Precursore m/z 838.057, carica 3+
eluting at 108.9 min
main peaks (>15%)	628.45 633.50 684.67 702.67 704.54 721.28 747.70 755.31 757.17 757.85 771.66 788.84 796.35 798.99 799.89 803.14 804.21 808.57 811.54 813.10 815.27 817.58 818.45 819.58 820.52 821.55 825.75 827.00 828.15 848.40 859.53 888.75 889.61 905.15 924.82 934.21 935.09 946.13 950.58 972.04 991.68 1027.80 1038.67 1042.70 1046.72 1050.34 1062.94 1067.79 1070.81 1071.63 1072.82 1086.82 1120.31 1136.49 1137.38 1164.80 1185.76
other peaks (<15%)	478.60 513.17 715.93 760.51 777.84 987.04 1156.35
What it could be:
#1 AAVMSWPLC(+57.02)EAADALALAEDLTR and a calcium ion in place of two protons (+37.947 Da), position not fixed by the fragments | uncertain
Neutral mass: 2511.149 Da
Peak annotations: b6-H2O+ 628.45 | y5+ 633.50 | y13++ 684.67 | y6+ 704.54 | b15++ 813.10 | y7+ 817.58 | y7+ M+1 818.45 | b16++ 848.40 | y8+ 888.75 | y8+ M+1 889.61 | b17++ 905.15 | y17++ 934.21 | y19++ 1070.81 | y20++ 1136.49 | y21++ 1185.76

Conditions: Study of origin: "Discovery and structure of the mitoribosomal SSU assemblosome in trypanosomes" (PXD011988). Sample from Trypanosoma brucei brucei TREU927. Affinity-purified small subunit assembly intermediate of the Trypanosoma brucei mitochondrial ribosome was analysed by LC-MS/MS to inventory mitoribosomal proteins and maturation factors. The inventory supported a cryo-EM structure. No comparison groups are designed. The sample: strain: TREU927; material: affinity-purified mitoribosomal small subunit assembly intermediate. Digestion protease: trypsin. The instrument used was LTQ Orbitrap Elite. Fragment m/z values are accurate only to about 0.5.